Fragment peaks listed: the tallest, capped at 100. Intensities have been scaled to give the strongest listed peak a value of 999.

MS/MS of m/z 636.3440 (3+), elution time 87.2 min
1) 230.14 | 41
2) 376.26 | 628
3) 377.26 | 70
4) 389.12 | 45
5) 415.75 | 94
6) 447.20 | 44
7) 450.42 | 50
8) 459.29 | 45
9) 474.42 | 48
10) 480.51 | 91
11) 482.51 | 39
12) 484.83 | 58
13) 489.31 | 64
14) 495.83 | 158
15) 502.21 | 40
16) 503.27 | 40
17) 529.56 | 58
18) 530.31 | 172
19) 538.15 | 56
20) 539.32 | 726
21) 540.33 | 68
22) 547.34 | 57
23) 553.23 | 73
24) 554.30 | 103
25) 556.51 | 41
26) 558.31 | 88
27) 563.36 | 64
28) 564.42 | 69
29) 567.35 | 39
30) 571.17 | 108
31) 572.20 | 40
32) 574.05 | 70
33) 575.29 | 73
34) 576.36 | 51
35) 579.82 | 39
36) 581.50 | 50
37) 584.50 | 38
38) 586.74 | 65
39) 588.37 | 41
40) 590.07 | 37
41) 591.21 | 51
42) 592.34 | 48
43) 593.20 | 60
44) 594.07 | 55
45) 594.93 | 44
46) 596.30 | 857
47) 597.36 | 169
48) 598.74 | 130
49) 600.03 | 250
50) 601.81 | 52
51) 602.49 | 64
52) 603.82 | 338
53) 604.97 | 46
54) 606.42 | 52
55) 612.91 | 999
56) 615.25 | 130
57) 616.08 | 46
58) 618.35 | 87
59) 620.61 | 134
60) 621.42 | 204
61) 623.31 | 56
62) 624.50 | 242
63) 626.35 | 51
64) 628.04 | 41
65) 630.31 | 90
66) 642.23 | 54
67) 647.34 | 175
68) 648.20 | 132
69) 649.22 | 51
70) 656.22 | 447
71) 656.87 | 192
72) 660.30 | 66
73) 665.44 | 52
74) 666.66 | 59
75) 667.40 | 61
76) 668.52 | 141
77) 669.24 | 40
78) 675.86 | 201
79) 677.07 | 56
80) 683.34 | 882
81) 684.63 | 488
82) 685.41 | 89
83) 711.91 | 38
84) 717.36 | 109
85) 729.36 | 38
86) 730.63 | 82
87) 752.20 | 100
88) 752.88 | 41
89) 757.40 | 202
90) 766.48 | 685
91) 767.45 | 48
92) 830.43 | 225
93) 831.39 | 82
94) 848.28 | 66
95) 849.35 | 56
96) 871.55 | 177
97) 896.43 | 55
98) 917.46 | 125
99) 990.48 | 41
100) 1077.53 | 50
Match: MK[TMT6plex]VELC[Carbamidomethyl]SFSGYK[TMT6plex]
Probability: 99%
Could also be: -
PTMs: a TMT 6/10/11-plex tag on K2, carbamidomethylation on C6 and a TMT 6/10/11-plex tag on K12; Theoretical neutral mass: 1906.0098 Da; Error: +0.2 ppm; Matched intensity: 55%; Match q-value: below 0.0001; Protein: Large ribosomal subunit protein eL24 (RPL24, P83731); Position in protein: 1-12; Protein's organism: Homo sapiens; Residues the ladder does not order: M1-K2, L5-C6, S7-F8
Matched peaks:
376.26	y1
596.30	y3
683.34	y4
917.46	y6
459.29	y6(2+)
660.30	y9(2+)
489.31	b2
588.37	b3
717.36	b4
990.48	b6
495.83	b6(2+)
612.91	b8(2+)
656.22	b9(2+)
684.63	b10(2+)
766.48	b11(2+)
603.82	b8-18(2+)
647.34	b9-18(2+)
675.86	b10-18(2+)
757.40	b11-18(2+)
415.75	b5(2+) or y5(2+)
530.31	b7-18(2+) or y7-18(2+)
830.43	y5 or b5
630.31	parent-18(3+)
377.26	y1 iso1
597.36	y3 iso1

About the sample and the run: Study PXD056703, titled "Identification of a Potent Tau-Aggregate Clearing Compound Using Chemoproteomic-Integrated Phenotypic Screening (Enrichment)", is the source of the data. The analysed material came from Homo sapiens. Sample details: strain: SH-SY5Y; material: cell lysate; extract: streptavidin enrichment of probe-labelled proteins. Digested with trypsin. Instrument: Orbitrap Fusion Lumos, CID. Fragments were measured at unit resolution, so match them within 0.5 m/z.